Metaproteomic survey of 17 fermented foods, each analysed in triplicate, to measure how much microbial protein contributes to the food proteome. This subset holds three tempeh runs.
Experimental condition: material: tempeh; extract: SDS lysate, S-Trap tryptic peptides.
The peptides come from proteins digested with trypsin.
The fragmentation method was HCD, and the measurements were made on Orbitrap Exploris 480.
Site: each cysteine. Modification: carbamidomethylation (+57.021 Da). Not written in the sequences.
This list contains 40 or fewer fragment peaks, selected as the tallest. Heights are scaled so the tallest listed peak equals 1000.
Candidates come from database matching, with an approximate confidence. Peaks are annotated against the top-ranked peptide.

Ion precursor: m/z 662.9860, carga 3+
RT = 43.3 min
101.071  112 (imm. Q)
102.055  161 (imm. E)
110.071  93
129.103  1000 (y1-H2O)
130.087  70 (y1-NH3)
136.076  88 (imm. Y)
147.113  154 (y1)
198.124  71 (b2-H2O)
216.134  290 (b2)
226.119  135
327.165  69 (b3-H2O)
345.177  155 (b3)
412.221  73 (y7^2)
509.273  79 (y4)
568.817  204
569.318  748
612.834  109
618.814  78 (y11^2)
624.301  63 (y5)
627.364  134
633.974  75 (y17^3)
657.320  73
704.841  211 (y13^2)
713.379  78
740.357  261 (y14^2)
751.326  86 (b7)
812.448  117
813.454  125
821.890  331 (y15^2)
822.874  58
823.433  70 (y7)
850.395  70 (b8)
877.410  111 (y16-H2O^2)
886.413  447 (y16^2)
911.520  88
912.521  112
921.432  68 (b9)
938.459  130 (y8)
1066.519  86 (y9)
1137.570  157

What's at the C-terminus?
The residue is lysine (K).

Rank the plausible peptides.
SKEYAGDVAQN(+0.98)AKDYAQK
Match confidence: confident, 98%
Runners-up: none close